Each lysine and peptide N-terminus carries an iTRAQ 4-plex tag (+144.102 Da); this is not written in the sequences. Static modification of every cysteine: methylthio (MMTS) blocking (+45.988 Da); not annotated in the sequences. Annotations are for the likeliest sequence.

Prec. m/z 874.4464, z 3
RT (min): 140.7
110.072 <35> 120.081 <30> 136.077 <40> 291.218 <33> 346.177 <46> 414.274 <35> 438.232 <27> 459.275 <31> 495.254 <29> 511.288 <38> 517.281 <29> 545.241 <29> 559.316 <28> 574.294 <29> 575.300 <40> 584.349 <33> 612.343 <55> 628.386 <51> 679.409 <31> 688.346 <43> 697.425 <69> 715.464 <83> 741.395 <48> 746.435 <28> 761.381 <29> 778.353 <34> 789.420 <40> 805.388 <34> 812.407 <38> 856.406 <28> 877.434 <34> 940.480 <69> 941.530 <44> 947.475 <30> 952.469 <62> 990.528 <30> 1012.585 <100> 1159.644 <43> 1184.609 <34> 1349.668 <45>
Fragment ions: 575.300 y5 | 805.388 y7 | 947.475 y9 | 941.530 b8 | 1012.585 b9 | 1159.644 b10 | 741.395 y7-CH4SO | 697.425 b6-H2O | 120.081 imm F
What it could be: {"LVGITSPEAFLTEDGAAETPVM(+15.99)GR": "90%"}
Modifications: oxidation on M22; Chemical formula: C111[13C]3H185N28[15N]O39S; Precursor error: -0.1 ppm; Share of listed intensity explained: 27%; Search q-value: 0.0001; Organism: Acidithiobacillus ferrooxidans; Measured neutral mass: 2620.317 Da

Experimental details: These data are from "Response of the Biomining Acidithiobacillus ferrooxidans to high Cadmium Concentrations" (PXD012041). The sample is from Acidithiobacillus ferrooxidans ATCC 53993. Sample details: strain: ATCC 53993; material: cells; itraq mix: control (114), adapted to 100 mM CdSO4 (115), 60 min shock in 75 mM CdSO4 (116). For digestion, trypsin was used. The mass spectrometer used for acquisition was TripleTOF 5600.